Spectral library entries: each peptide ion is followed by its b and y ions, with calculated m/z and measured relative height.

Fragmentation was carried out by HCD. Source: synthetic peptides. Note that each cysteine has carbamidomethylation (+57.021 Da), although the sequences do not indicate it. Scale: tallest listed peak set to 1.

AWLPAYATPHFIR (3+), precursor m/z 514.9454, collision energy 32
175.119[0.04] "y1" / 258.124[1.00] "b2" / 286.669[0.03] "y4^2"
288.203[0.02] "y2" / 335.195[0.07] "y5^2" / 371.208[0.05] "b3"
385.719[0.03] "y6^2" / 421.238[0.03] "y7^2" / 435.271[0.04] "y3"
502.769[0.14] "y8^2" / 538.288[0.09] "y9^2" / 572.330[0.03] "y4"
586.814[0.50] "y10^2" / 643.356[0.09] "y11^2" / 669.383[0.55] "y5"
770.431[0.23] "y6" / 841.468[0.30] "y7" / 1004.531[0.34] "y8"
1075.568[0.22] "y9" / 1172.621[0.01] "y10"

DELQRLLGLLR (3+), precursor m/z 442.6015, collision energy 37
175.119[0.36] "y1" / 245.077[0.31] "b2" / 288.203[0.09] "y2"
321.664[0.05] "b5^2" / 358.161[0.01] "b3" / 401.287[0.06] "y3"
420.793[0.17] "y7^2" / 458.309[0.69] "y4" / 484.822[0.57] "y8^2"
541.364[1.00] "y9^2" / 571.393[0.24] "y5" / 605.885[0.07] "y10^2"
642.321[0.16] "b5" / 684.477[0.14] "y6" / 755.405[0.04] "b6"

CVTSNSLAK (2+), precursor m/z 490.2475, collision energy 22
147.113[0.05] "y1" / 218.150[0.04] "y2" / 260.106[0.37] "b2"
360.698[0.04] "y7^2" / 361.154[0.07] "b3" / 532.309[0.03] "y5"
619.341[0.14] "y6" / 720.389[1.00] "y7" / 819.457[0.04] "y8"

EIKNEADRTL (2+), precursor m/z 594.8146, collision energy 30
132.102[0.02] "y1" / 233.150[0.02] "y2" / 243.134[0.06] "b2"
371.229[0.02] "b3" / 389.251[0.16] "y3" / 473.751[1.00] "y8^2"
478.743[0.05] "b8^2" / 485.272[0.04] "b4" / 504.278[0.13] "y4"
530.293[0.69] "y9^2" / 575.315[0.34] "y5" / 704.357[0.33] "y6"
800.378[0.04] "b7" / 818.400[0.90] "y7" / 946.495[0.30] "y8"

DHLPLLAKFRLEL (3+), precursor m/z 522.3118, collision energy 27
253.093[0.62] "b2" / 366.177[0.38] "b3" / 438.769[0.12] "y7^2"
576.314[0.25] "b5" / 600.379[0.88] "y10^2" / 656.921[1.00] "y11^2"
677.398[0.38] "y5" / 689.398[0.12] "b6" / 805.493[0.12] "y6"
876.530[0.12] "y7"

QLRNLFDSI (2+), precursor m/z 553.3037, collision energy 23
132.102[0.39] "y1" / 219.134[0.93] "y2" / 334.161[0.22] "y3"
444.240[0.42] "b7^2" / 487.756[0.64] "b8^2" / 625.378[0.25] "b5"
772.446[0.73] "b6" / 887.473[1.00] "b7" / 974.505[0.44] "b8"

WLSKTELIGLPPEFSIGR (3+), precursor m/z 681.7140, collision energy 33
175.119[0.04] "y1" / 300.171[0.04] "b2" / 403.214[0.24] "y7^2"
432.257[0.04] "y4" / 451.740[1.00] "y8^2" / 515.298[0.02] "b4"
579.325[0.12] "y5" / 616.345[0.05] "b5" / 708.367[0.09] "y6"
745.388[0.04] "b6" / 805.420[0.48] "y7" / 858.472[0.08] "b7"
902.473[0.71] "y8" / 971.556[0.02] "b8" / 1028.578[0.19] "b9"
1072.579[0.07] "y10" / 1141.662[0.07] "b10"

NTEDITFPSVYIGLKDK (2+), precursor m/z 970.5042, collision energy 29
147.113[0.04] "y1" / 216.098[0.19] "b2" / 262.140[0.03] "y2"
345.140[0.03] "b3" / 390.235[0.06] "y3" / 460.167[0.37] "b4"
503.319[0.01] "y4" / 560.340[0.19] "y5" / 573.251[0.08] "b5"
633.858[0.02] "y11^2" / 673.424[0.09] "y6" / 674.299[0.07] "b6"
684.382[0.02] "y12^2" / 740.924[0.02] "y13^2" / 798.438[0.02] "y14^2"
821.368[0.04] "b7" / 836.488[0.13] "y7" / 862.959[0.04] "y15^2"
913.483[0.02] "y16^2" / 935.556[0.02] "y8" / 1022.588[0.05] "y9"
1119.641[1.00] "y10" / 1266.709[0.35] "y11" / 1367.757[0.52] "y12"
1480.841[0.09] "y13" / 1595.868[0.11] "y14" / 1724.911[0.03] "y15"

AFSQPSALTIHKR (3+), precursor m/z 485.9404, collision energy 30
175.119[0.11] "y1" / 219.113[0.18] "b2" / 303.214[0.03] "y2"
306.145[0.03] "b3" / 327.706[0.01] "y5^2" / 384.248[0.02] "y6^2"
419.767[0.05] "y7^2" / 440.273[0.08] "y3" / 463.283[0.09] "y8^2"
511.809[1.00] "y9^2" / 553.357[0.07] "y4" / 619.354[0.12] "y11^2"
654.405[0.17] "y5" / 692.888[0.01] "y12^2" / 767.489[0.08] "y6"
838.526[0.07] "y7" / 925.558[0.09] "y8" / 1022.611[0.27] "y9"

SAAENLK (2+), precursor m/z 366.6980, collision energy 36
147.113[0.78] "y1" / 159.076[1.00] "b2" / 260.197[0.78] "y2"
374.240[0.52] "y3" / 503.282[0.26] "y4" / 574.320[0.61] "y5"
645.357[0.09] "y6"

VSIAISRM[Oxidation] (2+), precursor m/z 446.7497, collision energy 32
166.053[0.09] "y1" / 187.108[0.23] "b2" / 261.639[0.02] "y4^2"
300.192[0.05] "b3" / 322.154[0.06] "y2" / 353.699[0.02] "y6^2"
371.229[0.06] "b4" / 409.186[0.25] "y3" / 522.270[0.50] "y4"
593.308[1.00] "y5" / 706.392[0.38] "y6" / 727.446[0.01] "b7"
793.424[0.36] "y7"

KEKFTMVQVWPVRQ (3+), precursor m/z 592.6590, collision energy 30
147.076[0.03] "y1" / 250.153[0.10] "y4^2" / 303.178[0.03] "y2"
343.193[0.08] "y5^2" / 383.202[0.02] "b6^2" / 386.240[0.02] "b3"
402.246[0.04] "y3" / 432.736[0.04] "b7^2" / 496.765[0.11] "b8^2"
499.299[1.00] "y4" / 533.308[0.03] "b4" / 546.299[0.06] "b9^2"
634.356[0.02] "b5" / 639.339[0.03] "b10^2" / 685.378[0.49] "y5"
765.396[0.05] "b6" / 784.446[0.24] "y6" / 864.465[0.08] "b7"
912.505[0.09] "y7" / 992.523[0.06] "b8" / 1091.592[0.08] "b9"